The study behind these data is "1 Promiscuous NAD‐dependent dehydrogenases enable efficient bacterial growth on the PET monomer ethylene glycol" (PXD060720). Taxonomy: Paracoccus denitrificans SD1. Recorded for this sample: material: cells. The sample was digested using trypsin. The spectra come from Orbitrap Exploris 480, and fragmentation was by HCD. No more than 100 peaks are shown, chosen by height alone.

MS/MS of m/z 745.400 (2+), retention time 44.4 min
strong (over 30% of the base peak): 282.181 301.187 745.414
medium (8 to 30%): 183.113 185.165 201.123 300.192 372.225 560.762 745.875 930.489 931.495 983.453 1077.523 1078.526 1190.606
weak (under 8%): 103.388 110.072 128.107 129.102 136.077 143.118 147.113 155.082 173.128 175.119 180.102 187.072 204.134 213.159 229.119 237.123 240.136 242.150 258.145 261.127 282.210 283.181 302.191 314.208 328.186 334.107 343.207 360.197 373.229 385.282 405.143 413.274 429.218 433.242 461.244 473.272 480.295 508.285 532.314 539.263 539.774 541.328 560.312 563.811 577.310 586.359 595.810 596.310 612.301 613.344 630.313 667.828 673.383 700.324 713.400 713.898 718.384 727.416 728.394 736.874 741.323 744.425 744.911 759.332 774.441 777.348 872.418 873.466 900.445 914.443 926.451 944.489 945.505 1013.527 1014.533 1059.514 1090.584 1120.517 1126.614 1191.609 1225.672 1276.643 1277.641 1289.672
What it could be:
1. VTVIM[Oxidation]GEASLTAPGK	0.99
Modifications: oxidation on M5
Calculated monoisotopic mass: 1488.7858 Da
Explained intensity: 56%
Backbone bonds with an ion: 12 of 14
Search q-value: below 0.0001
From protein: Dihydrolipoyl dehydrogenase (Pden_0611, A1AZM9)
Location: 107-121
Neutral mass: 1488.785 Da
Order not fixed by the main ion series: V1-T2, E7-A8
Annotation:
129.102	y1-H2O
147.113	y1
155.082	internal-PG
173.128	a2
183.113	b2-H2O
185.165	internal-VI-CO
187.072	internal-GE
201.123	b2
204.134	y2
213.159	internal-VI
261.127	internal-IM[Oxidation]
282.181	b3-H2O
283.181	b3-H2O 13C
300.192	b3
301.187	y3
302.191	y3 13C
314.208	internal-TVI
334.107	internal-M[Oxidation]GE
360.197	internal-VIM[Oxidation]
372.225	y4
373.229	y4 13C
385.282	a4
405.143	internal-M[Oxidation]GEA
413.274	b4
461.244	internal-TVIM[Oxidation]
473.272	y5
532.314	a5
539.263	y11(2+)
560.312	b5
563.811	y12-CH4SO(2+)
586.359	y6
595.810	y12(2+)
596.310	y12(2+) 13C
673.383	y7
713.400	precursor-CH4SO(2+)
713.898	precursor-CH4SO(2+) 13C
873.466	y9
930.489	y10
931.495	y10 13C
1013.527	y11-CH4SO
1014.533	y11-CH4SO 13C
1059.514	y11-H2O
1077.523	y11
1078.526	y11 13C
1126.614	y12-CH4SO
1190.606	y12
1191.609	y12 13C
1225.672	y13-CH4SO
1289.672	y13
Likely co-fragmented peptide: GVTLHGAYDFGPTR, 2+, precursor 745.87. Ions: y1 175.119, b3 258.145, b5 508.285, y5 577.310, y9 983.453, y10 1120.517